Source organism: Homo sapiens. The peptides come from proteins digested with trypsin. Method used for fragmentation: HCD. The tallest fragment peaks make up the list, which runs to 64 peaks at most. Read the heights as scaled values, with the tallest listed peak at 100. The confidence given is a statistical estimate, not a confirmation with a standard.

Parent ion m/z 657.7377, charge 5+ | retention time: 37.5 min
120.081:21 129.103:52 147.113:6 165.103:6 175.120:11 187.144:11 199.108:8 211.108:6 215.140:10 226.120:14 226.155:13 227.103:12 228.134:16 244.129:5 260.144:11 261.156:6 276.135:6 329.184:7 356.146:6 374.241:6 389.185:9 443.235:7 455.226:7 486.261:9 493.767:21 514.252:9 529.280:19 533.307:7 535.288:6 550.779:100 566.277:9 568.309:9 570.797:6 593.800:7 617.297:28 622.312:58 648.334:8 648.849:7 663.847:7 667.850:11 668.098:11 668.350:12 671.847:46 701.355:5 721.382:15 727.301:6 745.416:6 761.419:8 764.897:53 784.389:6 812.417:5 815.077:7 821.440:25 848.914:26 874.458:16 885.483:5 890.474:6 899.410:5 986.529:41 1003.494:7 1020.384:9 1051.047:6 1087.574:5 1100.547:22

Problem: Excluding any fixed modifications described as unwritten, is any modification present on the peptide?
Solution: No, none.

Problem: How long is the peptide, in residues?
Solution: Residues: 31.

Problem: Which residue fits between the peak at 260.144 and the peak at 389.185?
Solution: The match is glutamate (E): gap 129.041, residue mass 129.043.

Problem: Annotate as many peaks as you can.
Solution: 175.120 y1; 443.235 y9++; 493.767 y10++; 529.280 y11++; 593.800 y12++; 622.312 y13++; 671.847 y14++; 721.382 y15++; 764.897 y16++; 821.440 y17++; 885.483 y18++; 1051.047 y21++; 815.077 y24+++; 260.144 b2; 389.185 b3; 617.297 b5; 648.334 b17+++; 199.108 PT internal; 226.155 PK internal; 244.129 DK internal; 455.226 DPKN internal; 486.261 KELD internal; 568.309 PKNDI internal

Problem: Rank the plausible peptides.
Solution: MKELDPKNDISEDKLSVVGEATGGPTRNGAR [confident, 99%]

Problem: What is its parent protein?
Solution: Endothelial zinc finger protein induced by tumor necrosis factor alpha (ZNF71, Q9NQZ8), residues 1 to 31.

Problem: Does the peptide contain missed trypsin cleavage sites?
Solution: It contains 4, located after K2, K7, K14 and R27.